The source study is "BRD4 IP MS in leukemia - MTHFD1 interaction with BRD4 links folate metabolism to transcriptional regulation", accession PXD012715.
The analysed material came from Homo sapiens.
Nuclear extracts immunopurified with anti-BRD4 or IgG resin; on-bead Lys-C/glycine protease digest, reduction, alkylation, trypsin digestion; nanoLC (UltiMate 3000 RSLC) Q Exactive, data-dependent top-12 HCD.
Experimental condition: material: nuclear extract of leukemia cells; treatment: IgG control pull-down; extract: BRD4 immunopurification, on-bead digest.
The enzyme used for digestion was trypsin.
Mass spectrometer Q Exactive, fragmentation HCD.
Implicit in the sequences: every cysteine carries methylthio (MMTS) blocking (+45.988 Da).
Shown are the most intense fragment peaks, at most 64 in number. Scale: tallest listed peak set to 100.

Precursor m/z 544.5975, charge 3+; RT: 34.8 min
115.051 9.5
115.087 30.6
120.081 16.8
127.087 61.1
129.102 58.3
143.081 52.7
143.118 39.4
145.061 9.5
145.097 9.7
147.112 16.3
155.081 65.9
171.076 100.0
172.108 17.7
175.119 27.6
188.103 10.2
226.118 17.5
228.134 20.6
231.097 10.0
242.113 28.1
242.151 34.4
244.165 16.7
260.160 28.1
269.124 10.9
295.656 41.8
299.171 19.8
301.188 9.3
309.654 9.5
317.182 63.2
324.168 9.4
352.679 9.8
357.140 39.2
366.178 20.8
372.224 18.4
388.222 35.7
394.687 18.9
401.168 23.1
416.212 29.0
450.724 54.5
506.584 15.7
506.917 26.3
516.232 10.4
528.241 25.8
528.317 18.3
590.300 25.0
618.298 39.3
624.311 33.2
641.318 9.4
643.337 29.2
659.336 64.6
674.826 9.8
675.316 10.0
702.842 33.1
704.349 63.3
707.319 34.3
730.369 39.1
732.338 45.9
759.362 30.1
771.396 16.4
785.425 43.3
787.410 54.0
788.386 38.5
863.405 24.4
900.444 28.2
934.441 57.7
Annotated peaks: y1 (147.112) | y2 (260.160) | y3 (317.182) | y4 (388.222) | y7 (659.336) | y8 (730.369) | y9 (787.410) | y10 (900.444) | y10²⁺ (450.724) | y15²⁺ (702.842) | y16²⁺ (759.362) | y16³⁺ (506.584) | b2 (115.051) | b8 (732.338) | y1-H2O (129.102) | y2-H2O (242.151) | y3-H2O (299.171) | y7-H2O (641.318) | a8 (704.349) | int GVA (228.134) | int P[+15.9949]GA (242.113) | int P[+15.9949]GAD (357.140) | int P[+15.9949]GSRGF (618.298) | immonium F (120.081) | y16³⁺ isotope (506.917)
Interpretation: GGP[+15.9949]GSRGFP[+15.9949]GADGVAGP[+15.9949]K
Probability: 70%